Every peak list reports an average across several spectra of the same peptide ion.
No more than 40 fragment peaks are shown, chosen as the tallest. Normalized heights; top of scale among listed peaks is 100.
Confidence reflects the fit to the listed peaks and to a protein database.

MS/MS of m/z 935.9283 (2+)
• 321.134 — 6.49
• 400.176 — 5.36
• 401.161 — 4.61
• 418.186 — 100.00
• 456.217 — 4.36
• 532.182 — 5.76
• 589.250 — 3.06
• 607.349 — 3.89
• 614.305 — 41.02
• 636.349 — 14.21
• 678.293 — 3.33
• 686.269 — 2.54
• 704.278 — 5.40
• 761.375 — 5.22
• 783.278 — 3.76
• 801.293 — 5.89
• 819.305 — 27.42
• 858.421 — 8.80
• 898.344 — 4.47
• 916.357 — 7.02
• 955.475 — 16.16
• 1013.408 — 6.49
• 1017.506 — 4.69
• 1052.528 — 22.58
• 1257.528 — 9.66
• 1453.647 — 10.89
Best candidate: TWSVDDDPPPFPVPTSN
Certainty: secure
Mods: none
Chemical formula: C85H119N19O29
Calculated monoisotopic mass: 1869.8421 Da
Intensity explained: 89%
Bonds covered: 9 of 16
Fragment matches: 321.134 (y3), 400.176 (y4-H2O), 401.161 (y4-NH3), 418.186 (y4), 456.217 (b4-H2O), 589.250 (b5), 614.305 (y6), 686.269 (b6-H2O), 704.278 (b6), 761.375 (y7), 801.293 (b7-H2O), 819.305 (b7), 858.421 (y8), 898.344 (b8-H2O), 916.357 (b8), 955.475 (y9), 1013.408 (b9), 1052.528 (y10), 1257.528 (b11), 1453.647 (b13)

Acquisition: The sample originates from Zea mays. Fragmentation mode: CID.